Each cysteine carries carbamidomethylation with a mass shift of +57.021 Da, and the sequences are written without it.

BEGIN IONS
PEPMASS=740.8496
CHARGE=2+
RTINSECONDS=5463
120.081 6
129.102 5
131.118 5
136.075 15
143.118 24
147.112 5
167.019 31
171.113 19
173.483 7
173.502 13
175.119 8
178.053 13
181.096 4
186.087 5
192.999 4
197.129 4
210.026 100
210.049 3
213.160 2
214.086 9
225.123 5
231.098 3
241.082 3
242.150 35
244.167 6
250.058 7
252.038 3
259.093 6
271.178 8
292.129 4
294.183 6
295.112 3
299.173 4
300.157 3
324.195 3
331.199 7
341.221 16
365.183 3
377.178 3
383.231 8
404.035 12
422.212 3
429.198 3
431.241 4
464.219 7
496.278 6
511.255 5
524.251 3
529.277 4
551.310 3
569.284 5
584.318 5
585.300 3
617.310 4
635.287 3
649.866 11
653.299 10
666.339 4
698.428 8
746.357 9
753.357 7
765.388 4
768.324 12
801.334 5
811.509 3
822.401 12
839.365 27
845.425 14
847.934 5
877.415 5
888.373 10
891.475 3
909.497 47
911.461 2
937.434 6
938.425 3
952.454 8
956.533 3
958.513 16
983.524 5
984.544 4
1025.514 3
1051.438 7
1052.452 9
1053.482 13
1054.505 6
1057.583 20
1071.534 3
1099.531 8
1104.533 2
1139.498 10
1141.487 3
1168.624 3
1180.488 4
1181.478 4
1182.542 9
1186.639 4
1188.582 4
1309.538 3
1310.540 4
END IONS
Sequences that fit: {"AGGIETIAN[Deamidated]EFSDR": "good, 90%"}
Modifications: deamidation on N9; Calculated mass: 1479.6842 Da; Precursor neutral mass: 1479.685 Da
Peak assignments:
y1 175.12
y3 377.18
y4 524.25
y5 653.30
y6 768.32
y7 839.37
y8 952.45
y9 1053.48
y10 1182.54
b3 186.09
b4 299.17
b6 529.28
b11 1104.53
y5-H2O 635.29
b6-H2O 511.26
a4 271.18
F immonium 120.08

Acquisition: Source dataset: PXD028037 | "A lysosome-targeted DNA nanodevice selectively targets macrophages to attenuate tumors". Taxon: Mus musculus. Cells lysed in 4% sodium deoxycholate, reduced with DTT, alkylated with iodoacetamide, trypsin digested overnight, SDC removed by TFA precipitation, desalted on Oasis HLB µElution plate; LC-MS/MS on Orbitrap Fusion Lumos. The protease used was trypsin. Recorded with HCD fragmentation (instrument: Orbitrap Fusion Lumos).